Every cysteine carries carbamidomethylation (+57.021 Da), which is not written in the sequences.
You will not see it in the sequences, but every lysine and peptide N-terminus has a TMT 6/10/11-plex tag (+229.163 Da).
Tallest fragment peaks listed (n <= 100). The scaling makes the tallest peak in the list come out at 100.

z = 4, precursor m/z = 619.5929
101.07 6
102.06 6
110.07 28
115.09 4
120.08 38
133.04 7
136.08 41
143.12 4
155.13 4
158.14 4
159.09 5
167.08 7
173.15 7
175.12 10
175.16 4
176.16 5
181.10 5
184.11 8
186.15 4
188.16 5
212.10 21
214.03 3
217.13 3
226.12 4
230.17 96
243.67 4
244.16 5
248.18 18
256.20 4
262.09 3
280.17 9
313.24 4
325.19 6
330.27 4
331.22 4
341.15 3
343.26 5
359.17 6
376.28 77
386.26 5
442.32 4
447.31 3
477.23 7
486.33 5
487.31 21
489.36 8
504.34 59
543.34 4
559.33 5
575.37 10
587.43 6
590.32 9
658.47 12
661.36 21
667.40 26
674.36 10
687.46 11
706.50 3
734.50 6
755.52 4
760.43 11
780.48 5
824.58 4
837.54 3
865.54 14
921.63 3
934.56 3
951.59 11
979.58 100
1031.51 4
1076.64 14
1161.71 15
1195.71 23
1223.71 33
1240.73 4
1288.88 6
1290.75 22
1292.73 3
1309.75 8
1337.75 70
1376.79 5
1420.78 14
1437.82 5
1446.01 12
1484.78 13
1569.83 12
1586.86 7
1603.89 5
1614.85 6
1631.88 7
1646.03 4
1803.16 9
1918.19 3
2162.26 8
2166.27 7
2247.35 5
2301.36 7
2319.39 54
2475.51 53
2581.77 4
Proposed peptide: KFMNPFNM[Oxidation]PNLYQK, probability 99%
Formula: C106[13C]12H182N23[15N]3O27S2; Calculated monoisotopic mass: 2474.3423 Da; Precursor error: +0.1 ppm; Intensity explained: 57%; Cleavages seen: 12 of 13; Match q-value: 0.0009; Protein: Stress-induced-phosphoprotein 1 (STIP1, P31948); Protein positions: 123-136; Species: Homo sapiens; Order taken from the database: P9-N10
Annotated peaks:
101.07	Imm-Q
120.08	Imm-F
136.08	Imm-Y
184.11	NP-CO internal
212.10	NP internal
230.17	intact tag
244.16	y2-NH3^2
262.09	NM[Oxidation] internal
325.19	PNL internal
359.17	NPF internal
376.28	y1
486.33	y2-H2O
487.31	y2-NH3
504.34	y2
587.43	b1
667.40	y3
706.50	a2
734.50	b2
780.48	y4
837.54	a3
865.54	b3
951.59	a4
979.58	b4
1076.64	b5
1195.71	a6
1223.71	b6
1309.75	a7
1337.75	b7
1420.78	b8-CH4SO
1484.78	b8
1631.88	b10-CH4SO

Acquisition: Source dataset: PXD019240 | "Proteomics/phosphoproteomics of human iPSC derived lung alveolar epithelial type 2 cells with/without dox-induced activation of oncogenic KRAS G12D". The sample comes from Homo sapiens. Sample details: strain: iPSC line with NKX2-1 GFP and SFTPC tdTomato reporters; material: iPSC-derived alveolar epithelial type 2 cells; genotype: doxycycline-inducible KRAS G12D in AAVS1; extract: whole proteome; tmt mix: doxycycline vs vehicle. Proteolytic enzyme: trypsin. Acquisition instrument: Q Exactive HF-X. These are deconvoluted peaks, so an ion of higher charge, the precursor included, can appear at its 1+ m/z.